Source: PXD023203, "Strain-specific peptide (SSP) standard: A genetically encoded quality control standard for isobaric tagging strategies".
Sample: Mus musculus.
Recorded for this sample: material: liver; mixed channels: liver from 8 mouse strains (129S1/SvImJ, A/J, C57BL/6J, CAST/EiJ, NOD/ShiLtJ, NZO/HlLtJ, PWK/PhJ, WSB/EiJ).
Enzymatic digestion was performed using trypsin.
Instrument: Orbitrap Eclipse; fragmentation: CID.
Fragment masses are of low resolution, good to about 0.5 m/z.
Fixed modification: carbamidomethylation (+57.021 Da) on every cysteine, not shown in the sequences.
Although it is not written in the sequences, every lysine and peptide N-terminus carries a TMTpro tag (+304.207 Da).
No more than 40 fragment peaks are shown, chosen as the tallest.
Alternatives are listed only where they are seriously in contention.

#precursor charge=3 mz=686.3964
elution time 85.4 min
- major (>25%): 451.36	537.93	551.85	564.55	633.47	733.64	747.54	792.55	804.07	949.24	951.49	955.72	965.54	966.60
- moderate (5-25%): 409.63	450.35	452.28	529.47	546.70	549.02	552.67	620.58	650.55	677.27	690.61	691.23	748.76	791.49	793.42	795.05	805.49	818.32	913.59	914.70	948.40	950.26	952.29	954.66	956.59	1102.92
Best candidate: MLTPAFHYDILK
Confidence: 0.99
Formula: C85[13C]14H155N17[15N]4O23S | Calculated mass: 2056.1676 Da | Error: -0.1 ppm | Share of listed intensity explained: 70% | Bonds covered: 8 of 11 | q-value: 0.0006 | Measured neutral mass: 2056.167 Da | Order taken from the database: M1-T3, P4-A5
Peaks accounted for: 451.36 y1+; 564.55 y2+; 792.55 y4+; 955.72 y5+; 620.58 y7++; 650.55 b3+; 818.32 b5+; 965.54 b6+; 551.85 b7++; 633.47 b8++; 691.23 b9++; 804.07 b11++; 795.05 b11-H2O++; 747.54 b4+ or b10++; 452.28 y1+ isotope; 793.42 y4+ isotope; 956.59 y5+ isotope; 966.60 b6+ isotope